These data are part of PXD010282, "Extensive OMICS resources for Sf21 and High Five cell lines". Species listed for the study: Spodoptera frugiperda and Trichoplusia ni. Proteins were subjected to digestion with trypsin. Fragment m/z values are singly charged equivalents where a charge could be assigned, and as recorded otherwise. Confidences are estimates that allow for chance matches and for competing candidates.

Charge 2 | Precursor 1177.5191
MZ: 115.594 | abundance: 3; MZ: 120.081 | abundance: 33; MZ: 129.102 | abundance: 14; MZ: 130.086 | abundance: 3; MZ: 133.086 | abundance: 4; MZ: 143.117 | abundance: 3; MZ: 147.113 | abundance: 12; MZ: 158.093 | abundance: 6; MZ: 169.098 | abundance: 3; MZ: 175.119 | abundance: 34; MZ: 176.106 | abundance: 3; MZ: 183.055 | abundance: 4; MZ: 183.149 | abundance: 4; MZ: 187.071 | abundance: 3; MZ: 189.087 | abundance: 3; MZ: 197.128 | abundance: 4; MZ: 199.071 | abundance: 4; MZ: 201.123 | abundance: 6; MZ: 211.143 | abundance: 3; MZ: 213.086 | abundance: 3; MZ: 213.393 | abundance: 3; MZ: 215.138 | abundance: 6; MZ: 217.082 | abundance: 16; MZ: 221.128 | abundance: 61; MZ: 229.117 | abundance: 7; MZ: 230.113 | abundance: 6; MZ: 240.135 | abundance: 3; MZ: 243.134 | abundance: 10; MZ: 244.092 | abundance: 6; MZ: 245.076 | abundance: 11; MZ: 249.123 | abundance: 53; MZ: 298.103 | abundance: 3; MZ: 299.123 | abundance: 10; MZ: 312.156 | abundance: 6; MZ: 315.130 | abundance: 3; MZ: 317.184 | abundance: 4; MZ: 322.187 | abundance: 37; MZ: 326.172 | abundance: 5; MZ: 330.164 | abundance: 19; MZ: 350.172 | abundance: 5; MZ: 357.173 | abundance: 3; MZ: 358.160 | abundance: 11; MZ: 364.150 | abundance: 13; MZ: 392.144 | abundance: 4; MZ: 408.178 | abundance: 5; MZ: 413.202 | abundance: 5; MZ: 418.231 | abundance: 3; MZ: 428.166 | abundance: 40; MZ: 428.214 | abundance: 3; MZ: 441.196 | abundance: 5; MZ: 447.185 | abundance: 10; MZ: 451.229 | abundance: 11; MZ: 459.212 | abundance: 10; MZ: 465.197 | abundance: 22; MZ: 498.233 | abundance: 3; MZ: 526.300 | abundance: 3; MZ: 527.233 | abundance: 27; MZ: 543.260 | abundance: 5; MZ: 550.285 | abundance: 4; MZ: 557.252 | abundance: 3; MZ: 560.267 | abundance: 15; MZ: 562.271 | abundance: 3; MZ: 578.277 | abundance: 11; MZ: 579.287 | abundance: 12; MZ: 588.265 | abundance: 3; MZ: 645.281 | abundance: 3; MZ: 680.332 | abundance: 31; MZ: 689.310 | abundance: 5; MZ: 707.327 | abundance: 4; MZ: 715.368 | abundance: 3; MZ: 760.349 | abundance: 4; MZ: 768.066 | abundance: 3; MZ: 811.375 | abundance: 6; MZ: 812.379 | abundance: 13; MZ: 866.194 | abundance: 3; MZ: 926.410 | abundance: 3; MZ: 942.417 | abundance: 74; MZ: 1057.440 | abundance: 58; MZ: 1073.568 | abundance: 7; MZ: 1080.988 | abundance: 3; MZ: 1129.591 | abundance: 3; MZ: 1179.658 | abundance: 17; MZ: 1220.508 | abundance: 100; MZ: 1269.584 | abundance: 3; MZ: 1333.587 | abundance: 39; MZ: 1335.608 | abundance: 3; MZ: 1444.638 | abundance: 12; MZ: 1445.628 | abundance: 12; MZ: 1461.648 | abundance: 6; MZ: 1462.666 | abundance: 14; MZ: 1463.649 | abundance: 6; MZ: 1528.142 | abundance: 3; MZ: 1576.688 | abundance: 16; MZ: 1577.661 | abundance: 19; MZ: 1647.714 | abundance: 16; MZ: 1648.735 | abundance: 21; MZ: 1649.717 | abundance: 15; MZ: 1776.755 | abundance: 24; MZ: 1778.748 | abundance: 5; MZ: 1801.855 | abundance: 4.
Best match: TFTDLEADQLYDMMTQEFR (99%)
PTMs: none | Formula: C102H152N24O36S2 | Calculated monoisotopic mass: 2353.0242 Da | Precursor mass error: -0.3 ppm | Share of listed intensity explained: 68% | Backbone bonds with an ion: 17 of 18 | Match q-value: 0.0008 | Precursor neutral mass: 2353.024 Da | Stretches of unproven order: T1-F2
Fragment ions:
- imm F, 120.081
- y1-NH3, 158.093
- y1, 175.119
- int AD, 187.071
- int TD-CO, 189.087
- int TD-H2O, 199.071
- int DL-CO, 201.123
- int LE-CO, 215.138
- int TD, 217.082
- a2, 221.128
- int DL, 229.117
- int TQ, 230.113
- int LE, 243.134
- int DQ, 244.092
- b2, 249.123
- int TDL-H2O, 312.156
- int ADQ, 315.130
- y2, 322.187
- int TDL, 330.164
- b3, 350.172
- int DQL, 357.173
- int DLE, 358.160
- int FTD, 364.150
- int ADQL, 428.214
- b4-H2O, 447.185
- y3, 451.229
- b4, 465.197
- a5, 550.285
- b5-H2O, 560.267
- b5, 578.277
- y4, 579.287
- y5, 680.332
- b6-H2O, 689.310
- b6, 707.327
- b7-H2O, 760.349
- y6, 811.375
- y7, 942.417
- y8, 1057.440
- y9, 1220.508
- y10, 1333.587
- y11, 1461.648
- y12, 1576.688
- y13, 1647.714
- y14, 1776.755